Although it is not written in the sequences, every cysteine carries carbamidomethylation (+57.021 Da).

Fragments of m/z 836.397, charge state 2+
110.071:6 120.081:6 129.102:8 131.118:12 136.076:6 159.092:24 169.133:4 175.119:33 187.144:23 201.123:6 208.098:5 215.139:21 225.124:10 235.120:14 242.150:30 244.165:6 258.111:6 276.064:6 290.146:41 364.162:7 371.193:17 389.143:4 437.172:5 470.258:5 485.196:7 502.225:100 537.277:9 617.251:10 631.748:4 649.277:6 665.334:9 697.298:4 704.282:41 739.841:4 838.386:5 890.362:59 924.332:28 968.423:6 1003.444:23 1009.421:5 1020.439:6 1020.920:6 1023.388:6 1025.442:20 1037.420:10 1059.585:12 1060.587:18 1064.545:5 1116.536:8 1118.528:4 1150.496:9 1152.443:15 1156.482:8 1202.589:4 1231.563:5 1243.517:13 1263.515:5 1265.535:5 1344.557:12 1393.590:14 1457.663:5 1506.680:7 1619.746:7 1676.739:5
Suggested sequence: TILTSMGMGDAFSQGR
Conf.: very strong, 99%
Explained intensity: 19%
Cleavages seen: 8 of 15
Observed mass: 1670.779 Da
Residues the ladder does not order: T1-I2, M8-D10, A11-G15
Annotated peaks:
110.071 6 ?
120.081 6 immonium F
129.102 8 ?
131.118 12 ?
136.076 6 ?
159.092 24 ?
169.133 4 ?
175.119 33 y1+
187.144 23 a2+
201.123 6 ?
208.098 5 ?
215.139 21 b2+
225.124 10 ?
235.120 14 ?
242.150 30 ?
244.165 6 ?
258.111 6 ?
276.064 6 ?
290.146 41 ?
364.162 7 ?
371.193 17 ?
389.143 4 ?
437.172 5 ?
470.258 5 ?
485.196 7 ?
502.225 100 ?
537.277 9 ?
617.251 10 ?
631.748 4 ?
649.277 6 ?
665.334 9 y6+
697.298 4 ?
704.282 41 ?
739.841 4 ?
838.386 5 ?
890.362 59 ?
924.332 28 ?
968.423 6 y9+
1003.444 23 ?
1009.421 5 ?
1020.439 6 ?
1020.920 6 ?
1023.388 6 ?
1025.442 20 y10+
1037.420 10 ?
1059.585 12 ?
1060.587 18 ?
1064.545 5 ?
1116.536 8 ?
1118.528 4 ?
1150.496 9 ?
1152.443 15 ?
1156.482 8 y11+
1202.589 4 ?
1231.563 5 ?
1243.517 13 y12+
1263.515 5 ?
1265.535 5 ?
1344.557 12 y13+
1393.590 14 ?
1457.663 5 y14+
1506.680 7 ?
1619.746 7 ?
1676.739 5 ?
Apparently also in the isolation window: LQEVPHEGPMCDLLWSDPDDR [z=3] - b2+ = 242.150, y2+ = 290.146, b3+ = 371.193, b4+ = 470.258, y4+ = 502.225, y5+ = 617.251, y6+ = 704.282, y7+ = 890.362, y8+ = 1003.444, y9+ = 1116.536, b10+ = 1118.528, y10+ = 1231.563, b12+ = 1393.590, b14+ = 1619.746

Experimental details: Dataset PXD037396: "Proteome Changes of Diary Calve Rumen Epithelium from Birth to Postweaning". organism=Bos taurus. Recorded for this sample: strain: Holstein; material: rumen epithelium. Digestion protease: trypsin. Instrument = Q Exactive HF; fragmentation = HCD.